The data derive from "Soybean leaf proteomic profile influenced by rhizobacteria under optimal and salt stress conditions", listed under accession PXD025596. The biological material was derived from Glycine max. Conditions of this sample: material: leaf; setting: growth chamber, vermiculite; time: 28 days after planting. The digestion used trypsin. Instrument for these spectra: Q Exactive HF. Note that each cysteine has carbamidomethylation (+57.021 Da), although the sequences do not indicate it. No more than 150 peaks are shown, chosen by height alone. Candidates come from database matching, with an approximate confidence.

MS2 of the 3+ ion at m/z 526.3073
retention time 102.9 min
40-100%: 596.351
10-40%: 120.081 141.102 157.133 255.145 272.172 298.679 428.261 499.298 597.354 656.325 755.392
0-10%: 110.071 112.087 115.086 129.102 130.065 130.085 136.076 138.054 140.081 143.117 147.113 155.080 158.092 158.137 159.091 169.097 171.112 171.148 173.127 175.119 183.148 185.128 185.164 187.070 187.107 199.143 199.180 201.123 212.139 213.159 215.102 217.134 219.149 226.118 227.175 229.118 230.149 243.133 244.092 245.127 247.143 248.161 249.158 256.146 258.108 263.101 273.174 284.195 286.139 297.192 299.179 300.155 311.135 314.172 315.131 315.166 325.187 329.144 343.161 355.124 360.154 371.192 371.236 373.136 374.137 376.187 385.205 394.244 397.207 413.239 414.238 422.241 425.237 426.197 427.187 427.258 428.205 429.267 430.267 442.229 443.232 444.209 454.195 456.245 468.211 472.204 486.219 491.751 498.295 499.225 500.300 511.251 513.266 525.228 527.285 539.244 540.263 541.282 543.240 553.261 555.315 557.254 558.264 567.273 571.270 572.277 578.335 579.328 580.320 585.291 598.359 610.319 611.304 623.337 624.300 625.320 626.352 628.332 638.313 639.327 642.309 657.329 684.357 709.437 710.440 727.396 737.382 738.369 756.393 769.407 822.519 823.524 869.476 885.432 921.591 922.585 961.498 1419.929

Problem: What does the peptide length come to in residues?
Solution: 16 residues.

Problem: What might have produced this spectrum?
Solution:
1. ALEGADVVIIPAGVPR [confident]

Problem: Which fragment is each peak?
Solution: y(1)+ at 175.119, y(2)+ at 272.172, y(3)+ at 371.236, y(4)+ at 428.261, y(5)+ at 499.298, y(6)+ at 596.351, y(6)++ at 298.679, y(7)+ at 709.437, y(8)+ at 822.519, y(9)+ at 921.591, b(2)+ at 185.128, b(3)+ at 314.172, b(4)+ at 371.192, b(5)+ at 442.229, b(6)+ at 557.254, b(7)+ at 656.325, b(8)+ at 755.392, y(1)-NH3+ at 158.092, y(2)-NH3+ at 255.145, y(6)-NH3+ at 579.328, b(6)-H2O+ at 539.244, b(7)-H2O+ at 638.313, b(8)-H2O+ at 737.382, a(2)+ at 157.133, a(7)+ at 628.332, a(8)+ at 727.396, int(PA-CO) at 141.102, int(PA) at 169.097, int(VV-CO) at 171.148, int(VI-CO) at 185.164, int(EG) at 187.070, int(DV-CO) at 187.107, int(VV) at 199.143, int(II-CO) at 199.180, int(VI) at 213.159, int(DV) at 215.102, int(PAG) at 226.118, int(II) at 227.175, int(LE) at 243.133, int(GAD) at 244.092, int(EGA) at 258.108, int(ADV) at 286.139, int(LEG) at 300.155, int(PAGV) at 325.187, int(GADV) at 343.161, int(EGAD) at 373.136, int(ADVV) at 385.205, int(PAGVP) at 422.241, int(DVVI) at 427.258, imm(R-NH3) at 112.087, a(2)+ isotope at 158.137, y(2)-NH3+ isotope at 256.146, y(2)+ isotope at 273.174, y(6)++ isotope at 299.179, int(EGAD) isotope at 374.137, y(4)+ isotope at 429.267, y(4)+ 2nd isotope at 430.267, b(5)+ isotope at 443.232, y(5)+ isotope at 500.300, y(6)+ isotope at 597.354, y(6)+ 2nd isotope at 598.359, b(7)+ isotope at 657.329, y(7)+ isotope at 710.440, b(8)+ isotope at 756.393, y(8)+ isotope at 823.524

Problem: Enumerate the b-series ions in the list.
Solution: b2, b3, b4, b5, b6, b7 and b8.